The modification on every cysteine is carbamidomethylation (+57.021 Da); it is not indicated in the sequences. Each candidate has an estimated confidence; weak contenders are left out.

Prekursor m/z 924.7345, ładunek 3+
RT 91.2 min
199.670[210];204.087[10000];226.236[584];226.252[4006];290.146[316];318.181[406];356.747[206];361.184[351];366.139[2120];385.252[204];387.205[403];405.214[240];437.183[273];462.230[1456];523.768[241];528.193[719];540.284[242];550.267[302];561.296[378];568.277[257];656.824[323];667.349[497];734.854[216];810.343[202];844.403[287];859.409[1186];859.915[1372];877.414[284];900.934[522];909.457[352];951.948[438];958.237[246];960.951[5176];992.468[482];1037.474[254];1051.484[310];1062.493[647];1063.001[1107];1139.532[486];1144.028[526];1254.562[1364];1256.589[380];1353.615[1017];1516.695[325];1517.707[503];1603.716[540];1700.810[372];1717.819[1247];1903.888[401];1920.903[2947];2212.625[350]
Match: FGLSYVDFNN(HexNAc2Hex4)VTADR
How sure: 0.90
Modified residues: an N-glycan of composition HexNAc2Hex4 on N10
Bond coverage: 8 of 14
Precursor neutral mass: 2771.182 Da
Annotated peaks:
- 204.09: oxonium HexNAc
- 290.15: y2
- 318.18: b3
- 361.18: y3
- 366.14: oxonium HexHexNAc
- 387.21: b4-H2O
- 405.21: b4
- 462.23: y4
- 528.19: oxonium Hex2HexNAc
- 540.28: a5
- 550.27: b5-H2O
- 561.30: y5
- 568.28: b5
- 667.35: b6
- 859.41: Y0^2
- 859.92: Y0^2 13C
- 960.95: Y1^2
- 1051.48: y9
- 1062.49: Y2^2
- 1063.00: Y2^2 13C
- 1256.59: b11
- 1717.82: Y0
- 1920.90: Y1

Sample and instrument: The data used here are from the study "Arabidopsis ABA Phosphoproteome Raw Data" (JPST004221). Sample: Arabidopsis thaliana. Sample details: strain: Col-0; genotype: wild type; material: shoot; treatment: abscisic acid (ABA); dose: 50 µM; time: 90 min; extract: phosphopeptide enrichment (HAMMOC). The peptides result from digestion with trypsin. Instrument: Q Exactive (fragmentation by HCD).